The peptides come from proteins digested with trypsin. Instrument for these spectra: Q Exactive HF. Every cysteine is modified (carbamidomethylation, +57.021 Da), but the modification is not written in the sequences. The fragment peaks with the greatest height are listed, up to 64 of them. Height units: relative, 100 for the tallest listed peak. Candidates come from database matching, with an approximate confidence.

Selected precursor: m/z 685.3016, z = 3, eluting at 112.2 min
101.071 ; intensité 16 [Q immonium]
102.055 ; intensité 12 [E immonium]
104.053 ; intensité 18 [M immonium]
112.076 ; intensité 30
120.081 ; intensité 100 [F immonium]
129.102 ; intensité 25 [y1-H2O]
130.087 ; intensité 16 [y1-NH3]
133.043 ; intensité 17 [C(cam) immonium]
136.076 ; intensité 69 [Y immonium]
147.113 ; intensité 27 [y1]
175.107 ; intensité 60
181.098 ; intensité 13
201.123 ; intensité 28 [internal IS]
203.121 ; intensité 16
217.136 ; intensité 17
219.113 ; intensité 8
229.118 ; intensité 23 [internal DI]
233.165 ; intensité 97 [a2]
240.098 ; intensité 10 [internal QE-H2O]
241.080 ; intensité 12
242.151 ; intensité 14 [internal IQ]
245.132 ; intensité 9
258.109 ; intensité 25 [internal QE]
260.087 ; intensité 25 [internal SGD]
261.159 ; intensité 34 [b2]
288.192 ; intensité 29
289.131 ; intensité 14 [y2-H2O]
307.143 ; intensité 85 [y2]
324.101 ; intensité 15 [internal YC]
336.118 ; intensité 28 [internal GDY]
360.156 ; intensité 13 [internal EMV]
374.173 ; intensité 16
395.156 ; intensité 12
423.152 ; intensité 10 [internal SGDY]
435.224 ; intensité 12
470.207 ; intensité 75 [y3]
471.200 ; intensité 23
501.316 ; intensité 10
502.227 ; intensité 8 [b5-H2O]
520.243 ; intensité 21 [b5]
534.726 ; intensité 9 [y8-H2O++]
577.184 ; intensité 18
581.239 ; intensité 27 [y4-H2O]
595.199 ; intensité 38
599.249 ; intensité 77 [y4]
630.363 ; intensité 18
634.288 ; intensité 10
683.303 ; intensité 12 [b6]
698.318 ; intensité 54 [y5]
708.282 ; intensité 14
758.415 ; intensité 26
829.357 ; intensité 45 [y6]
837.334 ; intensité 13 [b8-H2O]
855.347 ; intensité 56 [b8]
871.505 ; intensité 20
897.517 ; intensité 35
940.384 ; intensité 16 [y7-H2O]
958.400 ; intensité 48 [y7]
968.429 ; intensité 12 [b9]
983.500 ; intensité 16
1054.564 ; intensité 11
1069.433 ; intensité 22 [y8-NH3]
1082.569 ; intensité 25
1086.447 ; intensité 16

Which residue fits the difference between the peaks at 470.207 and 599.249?
Here the gap is 129.042, a match for glutamate (E) with its residue mass of 129.043.

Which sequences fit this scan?
- FISGDYGDIQEMVEYCK (confidence 0.99)

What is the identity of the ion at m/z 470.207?
The identity of the m/z 470.207 peak is y3: the last 3 residues (YCK), charge 1+.